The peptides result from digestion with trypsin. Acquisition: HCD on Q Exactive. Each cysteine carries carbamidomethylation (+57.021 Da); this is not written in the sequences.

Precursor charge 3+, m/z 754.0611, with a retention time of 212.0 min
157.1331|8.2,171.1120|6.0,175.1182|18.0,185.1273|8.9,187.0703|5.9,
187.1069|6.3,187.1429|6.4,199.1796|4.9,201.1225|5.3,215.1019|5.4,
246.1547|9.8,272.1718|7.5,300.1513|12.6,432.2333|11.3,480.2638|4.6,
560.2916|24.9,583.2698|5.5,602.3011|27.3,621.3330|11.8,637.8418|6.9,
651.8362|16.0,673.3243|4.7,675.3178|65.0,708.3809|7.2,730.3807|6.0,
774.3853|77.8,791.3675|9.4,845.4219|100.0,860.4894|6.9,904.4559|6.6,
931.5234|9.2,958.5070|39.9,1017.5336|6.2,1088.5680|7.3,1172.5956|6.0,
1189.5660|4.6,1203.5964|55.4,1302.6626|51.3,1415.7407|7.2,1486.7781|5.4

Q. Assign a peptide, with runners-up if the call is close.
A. ADLIAHPQLEDVLAVDQWAR - 0.99

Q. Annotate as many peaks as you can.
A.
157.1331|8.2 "int(IA-CO)",171.1120|6.0 "int(AV)",175.1182|18.0 "y1+",185.1273|8.9 "int(IA)",187.0703|5.9 "b2+",
187.1069|6.3 "int(DV-CO)",187.1429|6.4 "n/a",199.1796|4.9 "n/a",201.1225|5.3 "n/a",215.1019|5.4 "int(DV)",
246.1547|9.8 "y2+",272.1718|7.5 "n/a",300.1513|12.6 "b3+",432.2333|11.3 "y3+",480.2638|4.6 "b9++",
560.2916|24.9 "y4+",583.2698|5.5 "int(PQLED)",602.3011|27.3 "b11++",621.3330|11.8 "b6+",637.8418|6.9 "n/a",
651.8362|16.0 "b12++",673.3243|4.7 "n/a",675.3178|65.0 "y5+",708.3809|7.2 "b13++",730.3807|6.0 "y19+++",
774.3853|77.8 "y6+",791.3675|9.4 "n/a",845.4219|100.0 "y7+",860.4894|6.9 "n/a",904.4559|6.6 "n/a",
931.5234|9.2 "n/a",958.5070|39.9 "y8+",1017.5336|6.2 "n/a",1088.5680|7.3 "b10+",1172.5956|6.0 "y10+",
1189.5660|4.6 "n/a",1203.5964|55.4 "b11+",1302.6626|51.3 "b12+",1415.7407|7.2 "b13+",1486.7781|5.4 "b14+"